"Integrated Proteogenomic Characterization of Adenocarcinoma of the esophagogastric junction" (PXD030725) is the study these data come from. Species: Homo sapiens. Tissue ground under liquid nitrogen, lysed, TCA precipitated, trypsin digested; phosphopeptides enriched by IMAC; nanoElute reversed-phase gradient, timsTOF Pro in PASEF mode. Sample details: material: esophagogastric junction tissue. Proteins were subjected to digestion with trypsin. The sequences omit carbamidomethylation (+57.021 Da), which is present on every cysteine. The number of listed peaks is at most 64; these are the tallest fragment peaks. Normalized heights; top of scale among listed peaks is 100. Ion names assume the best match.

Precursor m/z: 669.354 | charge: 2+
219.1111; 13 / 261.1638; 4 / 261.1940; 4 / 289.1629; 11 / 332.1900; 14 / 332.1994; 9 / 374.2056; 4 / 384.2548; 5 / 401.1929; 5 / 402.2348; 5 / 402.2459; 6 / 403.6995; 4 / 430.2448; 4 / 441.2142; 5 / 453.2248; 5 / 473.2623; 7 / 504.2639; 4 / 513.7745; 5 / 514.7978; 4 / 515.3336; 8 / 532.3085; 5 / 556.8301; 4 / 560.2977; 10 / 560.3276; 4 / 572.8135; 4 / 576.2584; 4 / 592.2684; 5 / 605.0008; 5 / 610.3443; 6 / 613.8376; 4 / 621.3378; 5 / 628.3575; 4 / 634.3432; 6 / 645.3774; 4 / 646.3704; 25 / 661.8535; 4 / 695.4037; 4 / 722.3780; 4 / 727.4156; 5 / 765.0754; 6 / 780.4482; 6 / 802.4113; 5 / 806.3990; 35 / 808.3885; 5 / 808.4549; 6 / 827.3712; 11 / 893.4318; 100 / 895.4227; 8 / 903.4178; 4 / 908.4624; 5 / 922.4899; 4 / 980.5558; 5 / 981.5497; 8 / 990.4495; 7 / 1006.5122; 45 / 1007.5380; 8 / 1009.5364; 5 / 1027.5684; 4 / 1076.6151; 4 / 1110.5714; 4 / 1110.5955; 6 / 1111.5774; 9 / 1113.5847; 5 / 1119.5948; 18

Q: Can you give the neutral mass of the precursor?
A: 1336.693 Da, the result of (m/z minus 1.00728) times 2.

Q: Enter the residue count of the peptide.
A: Residue count: 12.

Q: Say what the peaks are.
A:
| m/z | ion |
|---|---|
| 289.1629 | y3 |
| 402.2459 | y4 |
| 515.3336 | y5 |
| 646.3704 | y6 |
| 806.3990 | y7 |
| 403.6995 | y7++ |
| 893.4318 | y8 |
| 1006.5122 | y9 |
| 1119.5948 | y10 |
| 560.2977 | y10++ |
| 219.1111 | b2 |
| 332.1994 | b3 |
| 532.3085 | b5 |

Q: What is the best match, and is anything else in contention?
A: AFLLSCMLLGGR
Match confidence: 0.99